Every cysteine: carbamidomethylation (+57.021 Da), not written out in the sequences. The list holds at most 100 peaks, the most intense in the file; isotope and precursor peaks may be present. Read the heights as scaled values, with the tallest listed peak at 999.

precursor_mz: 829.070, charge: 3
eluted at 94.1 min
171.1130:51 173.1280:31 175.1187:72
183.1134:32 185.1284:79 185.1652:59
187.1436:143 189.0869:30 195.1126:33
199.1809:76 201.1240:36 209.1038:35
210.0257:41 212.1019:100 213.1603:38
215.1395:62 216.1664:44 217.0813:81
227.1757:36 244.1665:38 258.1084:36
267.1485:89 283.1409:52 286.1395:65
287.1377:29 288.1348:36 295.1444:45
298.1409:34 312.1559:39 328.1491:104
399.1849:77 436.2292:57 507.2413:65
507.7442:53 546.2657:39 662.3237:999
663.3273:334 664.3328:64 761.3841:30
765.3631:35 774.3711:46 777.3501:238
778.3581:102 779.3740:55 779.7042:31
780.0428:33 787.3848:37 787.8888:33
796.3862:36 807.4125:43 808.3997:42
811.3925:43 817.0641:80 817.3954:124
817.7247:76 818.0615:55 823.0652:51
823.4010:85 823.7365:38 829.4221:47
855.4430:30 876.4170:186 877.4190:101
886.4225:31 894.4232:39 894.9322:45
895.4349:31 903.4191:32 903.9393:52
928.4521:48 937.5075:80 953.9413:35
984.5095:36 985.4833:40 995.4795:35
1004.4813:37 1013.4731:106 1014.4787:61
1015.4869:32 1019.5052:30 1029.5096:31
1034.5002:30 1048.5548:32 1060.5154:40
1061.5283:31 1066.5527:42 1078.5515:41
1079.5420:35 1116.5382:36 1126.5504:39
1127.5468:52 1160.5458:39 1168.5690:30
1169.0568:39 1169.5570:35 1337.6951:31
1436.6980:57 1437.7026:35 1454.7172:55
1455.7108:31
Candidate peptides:
1. AFASLSELHCDKLHVDPENFR | 90%
PTMs: only the fixed ones
Molecular formula: C109H165N31O34S
Theoretical neutral mass: 2484.1856 Da
Bond coverage: 9 of 20
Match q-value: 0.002
Protein match: Hemoglobin fetal subunit beta (P02081)
Location: 83-103
Organism: Bos taurus
Precursor neutral mass: 2484.188 Da
Cleavage: one end was not made by the enzyme
Fragment assignments: 175.1187: y1; 436.2292: y3; 283.1409: y4++; 662.3237: y5; 777.3501: y6; 876.4170: y7; 1013.4731: y8; 507.2413: y8++; 1126.5504: y9; 765.3631: y12++; 1454.7172: b13-H2O; 796.3862: b14-H2O++; 823.0652: precursor-H2O+++; 312.1559: internal-VDP; 507.7442: y8++ 13C; 663.3273: y5 13C; 664.3328: y5 13C2; 778.3581: y6 13C; 823.4010: precursor-H2O+++ 13C; 823.7365: precursor-H2O+++ 13C2; 877.4190: y7 13C; 1014.4787: y8 13C; 1015.4869: y8 13C2; 1127.5468: y9 13C; 1455.7108: b13-H2O 13C

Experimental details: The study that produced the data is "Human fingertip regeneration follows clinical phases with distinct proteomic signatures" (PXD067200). Organism: Homo sapiens. Recorded for this sample: material: wound fluid; clinical group: fingertip amputation wound; treatment: silicone finger cap. Protease used: trypsin. Instrument | Q Exactive HF.